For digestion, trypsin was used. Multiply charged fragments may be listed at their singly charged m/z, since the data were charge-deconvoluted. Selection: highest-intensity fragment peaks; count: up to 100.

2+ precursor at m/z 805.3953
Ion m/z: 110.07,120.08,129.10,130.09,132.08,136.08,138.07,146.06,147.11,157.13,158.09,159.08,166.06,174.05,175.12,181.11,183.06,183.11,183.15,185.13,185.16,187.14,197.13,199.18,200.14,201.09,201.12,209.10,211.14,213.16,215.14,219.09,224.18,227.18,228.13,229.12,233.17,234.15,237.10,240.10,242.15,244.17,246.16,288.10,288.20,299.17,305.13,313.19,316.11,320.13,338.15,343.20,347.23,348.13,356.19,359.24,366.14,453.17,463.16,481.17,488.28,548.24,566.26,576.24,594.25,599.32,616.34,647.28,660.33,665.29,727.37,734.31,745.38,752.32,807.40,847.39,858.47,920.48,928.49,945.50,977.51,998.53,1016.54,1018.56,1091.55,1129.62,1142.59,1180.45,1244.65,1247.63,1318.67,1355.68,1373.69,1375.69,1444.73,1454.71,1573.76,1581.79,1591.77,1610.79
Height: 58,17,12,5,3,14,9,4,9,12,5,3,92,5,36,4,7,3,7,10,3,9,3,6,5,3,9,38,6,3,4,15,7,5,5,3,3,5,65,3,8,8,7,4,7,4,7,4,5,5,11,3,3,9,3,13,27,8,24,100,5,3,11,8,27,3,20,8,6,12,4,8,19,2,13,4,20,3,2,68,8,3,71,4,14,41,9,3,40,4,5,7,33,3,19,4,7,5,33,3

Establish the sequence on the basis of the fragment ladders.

A precursor at m/z 805.3953 with charge 2+ means a neutral mass of 1608.776 Da.

y ions, from the C-terminus, starting at water plus a proton (19.018):
y1 175.12: +156.10 = R
y2 246.16: +71.04 = A
y3 359.24: +113.08 = L/I
y4 488.28: +129.04 = E
y5 616.34: +128.06 = Q
y6 745.38: +129.04 = E
y7 858.47: +113.09 = L/I
y8 945.50: +87.03 = S
y9 1016.54: +71.04 = A
y10 1129.62: +113.08 = L/I
y11 1244.65: +115.03 = D
y12 1373.69: +129.04 = E
y13 1444.73: +71.04 = A
MH+ - last y ion: 165.05 = H with the terminal +27.99

The b ladder begins at 1.007 (a proton) and is read from the N-terminus:
b1 166.06: +165.05 = H with the terminal +27.99
b2 237.10: +71.04 = A
b3 366.14: +129.04 = E
b4 481.17: +115.03 = D
b5 594.25: +113.08 = L/I
b6 665.29: +71.04 = A
b7 752.32: +87.03 = S

The matched sequence, [Formyl]-HAEDLASLEQELAR, has a theoretical mass of 1608.774 Da. The steps do not tell L from I, so the letters chosen there are not shown by the ladders.

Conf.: probable
Fragment matches: 175.12 y1, 246.16 y2, 359.24 y3, 488.28 y4, 616.34 y5, 745.38 y6, 858.47 y7, 945.50 y8, 1016.54 y9, 1129.62 y10, 1244.65 y11, 1373.69 y12, 1444.73 y13, 166.06 b1, 237.10 b2, 366.14 b3, 481.17 b4, 594.25 b5, 665.29 b6, 752.32 b7, 158.09 y1-NH3, 599.32 y5-NH3, 727.37 y6-H2O, 998.53 y9-H2O, 1355.68 y12-H2O, 219.09 b2-H2O, 348.13 b3-H2O, 463.16 b4-H2O, 576.24 b5-H2O, 647.28 b6-H2O, 734.31 b7-H2O, 847.39 b8-H2O, 138.07 a1, 209.10 a2, 338.15 a3, 453.17 a4, 566.26 a5, 157.13 internal LA-CO, 159.08 internal AS, 183.11 internal SL-H2O, 185.13 internal LA, 201.09 internal AE, 201.12 internal SL, 229.12 internal DL, 316.11 internal AED, 110.07 H immonium